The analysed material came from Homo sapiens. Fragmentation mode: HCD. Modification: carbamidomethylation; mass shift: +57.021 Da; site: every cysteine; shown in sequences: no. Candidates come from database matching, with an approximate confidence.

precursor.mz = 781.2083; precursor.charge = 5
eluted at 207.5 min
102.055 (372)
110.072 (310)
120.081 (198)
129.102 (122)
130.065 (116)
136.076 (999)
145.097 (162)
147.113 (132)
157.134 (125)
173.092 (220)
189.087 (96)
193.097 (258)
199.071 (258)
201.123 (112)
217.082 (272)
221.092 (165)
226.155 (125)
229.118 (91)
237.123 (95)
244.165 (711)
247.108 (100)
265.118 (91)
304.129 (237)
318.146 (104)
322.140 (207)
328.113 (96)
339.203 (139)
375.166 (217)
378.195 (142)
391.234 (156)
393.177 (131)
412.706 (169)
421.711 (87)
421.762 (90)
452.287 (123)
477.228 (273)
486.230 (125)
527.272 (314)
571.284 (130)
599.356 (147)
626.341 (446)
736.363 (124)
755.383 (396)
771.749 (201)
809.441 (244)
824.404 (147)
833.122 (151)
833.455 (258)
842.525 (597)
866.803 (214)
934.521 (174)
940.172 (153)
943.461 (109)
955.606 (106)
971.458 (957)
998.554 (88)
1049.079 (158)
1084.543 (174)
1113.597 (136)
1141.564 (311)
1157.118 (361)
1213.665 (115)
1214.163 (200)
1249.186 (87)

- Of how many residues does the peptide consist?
  Number of residues: 34.

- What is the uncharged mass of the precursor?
  Multiplying (m/z − 1.00728) by 5 gives a neutral mass of 3901.005 Da.

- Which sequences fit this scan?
  RSPWVESEIGYTALSETESPRLFSSHLPIQLFPK (confidence 99%)

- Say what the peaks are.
  Imm-E = 102.055; Imm-H = 110.072; Imm-F = 120.081; y1-H2O = 129.102; Imm-Y = 136.076; TA-CO internal = 145.097; y1 = 147.113; TA internal = 173.092; ES-CO internal = 189.087; GY-CO internal = 193.097; ES-H2O internal = 199.071; LS internal = 201.123; ES internal = 217.082; GY internal = 221.092; y2-H2O = 226.155; VE internal = 229.118; YT-CO internal = 237.123; y2 = 244.165; YT-H2O internal = 247.108; YT internal = 265.118; GYT-H2O internal = 304.129; GYT internal = 322.140; PIQ internal = 339.203; b6²⁺ = 378.195; y3 = 391.234; GYTA internal = 393.177; b7-H2O²⁺ = 412.706; b7²⁺ = 421.711; y7²⁺ = 421.762; LPIQ internal = 452.287; b8-H2O²⁺ = 477.228; b8²⁺ = 486.230; b4 = 527.272; b10²⁺ = 571.284; PIQLF internal = 599.356; b5 = 626.341; b6 = 755.383; y20³⁺ = 771.749; y21³⁺ = 809.441; b7-H2O = 824.404; y22³⁺ = 833.122; y22³⁺ 13C = 833.455; y23³⁺ = 866.803; y25³⁺ = 940.172; a8 = 943.461; y8 = 955.606; b8 = 971.458; y17²⁺ = 998.554; y18²⁺ = 1049.079; b9 = 1084.543; y19²⁺ = 1113.597; b10 = 1141.564; y20²⁺ = 1157.118; y21²⁺ = 1213.665; y21²⁺ 13C = 1214.163; y22²⁺ = 1249.186